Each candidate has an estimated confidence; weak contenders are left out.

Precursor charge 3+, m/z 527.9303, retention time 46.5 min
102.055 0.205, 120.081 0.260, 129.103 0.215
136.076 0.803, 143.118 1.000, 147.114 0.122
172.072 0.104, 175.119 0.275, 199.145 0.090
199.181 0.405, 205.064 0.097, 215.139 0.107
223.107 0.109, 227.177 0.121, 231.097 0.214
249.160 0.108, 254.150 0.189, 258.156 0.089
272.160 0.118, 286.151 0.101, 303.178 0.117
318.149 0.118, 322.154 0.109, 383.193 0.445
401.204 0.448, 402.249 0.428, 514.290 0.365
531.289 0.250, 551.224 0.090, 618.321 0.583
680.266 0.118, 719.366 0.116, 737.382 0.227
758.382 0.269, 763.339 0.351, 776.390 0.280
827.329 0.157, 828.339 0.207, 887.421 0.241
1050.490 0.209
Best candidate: [Carbamidomethyl]-ITEIYEGTSEVQR (leaning, 75%); alternatively other (doubtful, 25%)
Identified fragments:
y(1): 175.119
y(2): 303.178
y(3): 402.249
y(4): 531.289
y(5): 618.321
y(6): 719.366
y(7): 776.390
b(2): 272.160
b(3): 401.204
b(4): 514.290
y(2)-NH3: 286.151
y(7)-H2O: 758.382
y(8)-H2O: 887.421
y(9)-H2O: 1050.490
b(2)-H2O: 254.150
b(3)-H2O: 383.193
a(1): 143.118
int TE: 231.097
immonium E: 102.055
immonium Y: 136.076

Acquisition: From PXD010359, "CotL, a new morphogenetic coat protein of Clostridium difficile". This sample is of Clostridioides difficile 630 origin. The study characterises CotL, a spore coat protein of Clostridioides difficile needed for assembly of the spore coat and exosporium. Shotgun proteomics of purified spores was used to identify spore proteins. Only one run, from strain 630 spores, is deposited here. Sample conditions: strain: 630; material: spores; extract: total spore proteins, urea 8 M. Peptides were generated by digestion with trypsin. Fragmentation was carried out by HCD, with Q Exactive HF as the instrument.